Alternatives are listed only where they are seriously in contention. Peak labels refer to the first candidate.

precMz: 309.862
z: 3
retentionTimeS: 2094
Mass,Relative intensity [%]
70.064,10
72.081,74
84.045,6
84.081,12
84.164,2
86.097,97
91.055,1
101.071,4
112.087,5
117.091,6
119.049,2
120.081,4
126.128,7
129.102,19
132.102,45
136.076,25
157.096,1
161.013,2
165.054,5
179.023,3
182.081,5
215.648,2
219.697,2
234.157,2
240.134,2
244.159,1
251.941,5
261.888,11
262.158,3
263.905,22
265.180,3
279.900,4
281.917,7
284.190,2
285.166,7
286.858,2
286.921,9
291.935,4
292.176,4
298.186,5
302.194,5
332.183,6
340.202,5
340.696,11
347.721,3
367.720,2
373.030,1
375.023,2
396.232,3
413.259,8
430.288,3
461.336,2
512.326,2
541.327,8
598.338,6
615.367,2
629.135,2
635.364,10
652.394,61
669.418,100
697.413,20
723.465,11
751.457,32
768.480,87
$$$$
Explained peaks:
132.102,y1 +L
285.166,b2 +RQ
413.259,b3 +K
541.327,b4 +Q
598.338,b5 +G
697.413,b6 +V
396.232,b3-NH3
262.158,b4-H2O(2+)
340.202,b6-H2O(2+)
340.696,b6-NH3(2+)
669.418,a6
72.081,immonium V
84.045,immonium Q-NH3
84.081,immonium K-NH3
86.097,immonium L/I
101.071,immonium Q
112.087,immonium R-NH3
ID: RQKQGVVL
ID confidence: 0.99
Mods: none
Monoisotopic mass: 926.5661 Da
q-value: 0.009
Source protein: Interferon-induced, double-stranded RNA-activated protein kinase (EIF2AK2, P19525)
Position in protein: 18-25
Precursor neutral mass: 926.564 Da
Residues the ladder does not order: R1-Q2

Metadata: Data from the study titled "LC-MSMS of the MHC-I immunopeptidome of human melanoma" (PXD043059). Derived from Homo sapiens. Experimental condition: extract: MHC class I immunoprecipitated peptides. Take into account that no protease digestion was applied to these peptides. For these measurements the instrument was orbitrap.